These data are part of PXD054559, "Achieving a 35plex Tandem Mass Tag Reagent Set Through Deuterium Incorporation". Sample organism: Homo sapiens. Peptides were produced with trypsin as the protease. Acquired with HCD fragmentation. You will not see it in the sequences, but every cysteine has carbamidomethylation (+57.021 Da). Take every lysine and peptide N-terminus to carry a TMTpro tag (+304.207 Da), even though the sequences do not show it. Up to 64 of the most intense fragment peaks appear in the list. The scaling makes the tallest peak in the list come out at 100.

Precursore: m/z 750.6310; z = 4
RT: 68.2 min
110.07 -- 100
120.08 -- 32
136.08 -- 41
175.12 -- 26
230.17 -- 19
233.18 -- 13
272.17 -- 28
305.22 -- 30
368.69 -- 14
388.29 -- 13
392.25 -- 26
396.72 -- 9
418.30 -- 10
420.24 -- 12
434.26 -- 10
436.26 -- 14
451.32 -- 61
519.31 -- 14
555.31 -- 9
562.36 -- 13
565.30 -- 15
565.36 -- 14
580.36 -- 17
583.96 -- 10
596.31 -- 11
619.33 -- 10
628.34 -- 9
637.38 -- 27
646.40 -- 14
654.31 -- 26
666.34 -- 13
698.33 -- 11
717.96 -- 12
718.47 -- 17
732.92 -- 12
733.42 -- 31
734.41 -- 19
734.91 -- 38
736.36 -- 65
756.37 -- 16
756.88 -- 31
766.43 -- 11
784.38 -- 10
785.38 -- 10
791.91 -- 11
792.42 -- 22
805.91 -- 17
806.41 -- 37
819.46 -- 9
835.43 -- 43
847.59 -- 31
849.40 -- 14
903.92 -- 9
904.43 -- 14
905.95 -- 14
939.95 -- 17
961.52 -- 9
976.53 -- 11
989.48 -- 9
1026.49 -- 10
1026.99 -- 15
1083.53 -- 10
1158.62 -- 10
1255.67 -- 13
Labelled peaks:
110.07  imm H
305.22  tag ion
436.26  b1
451.32  y1
562.36  y2-H2O
565.30  b2
580.36  y2
637.38  y3
736.36  b4
766.43  y4
835.43  b5
989.48  y15-NH3 2+
1026.49  y16 2+
1026.99  y16 2+ 13C
Suggested sequence: MENGVLGNALEGVHVEEEEGEK with a sodium ion in place of a proton (+21.982 Da); the site is not settled
Estimated confidence: about even, 40%
Measured neutral mass: 2998.495 Da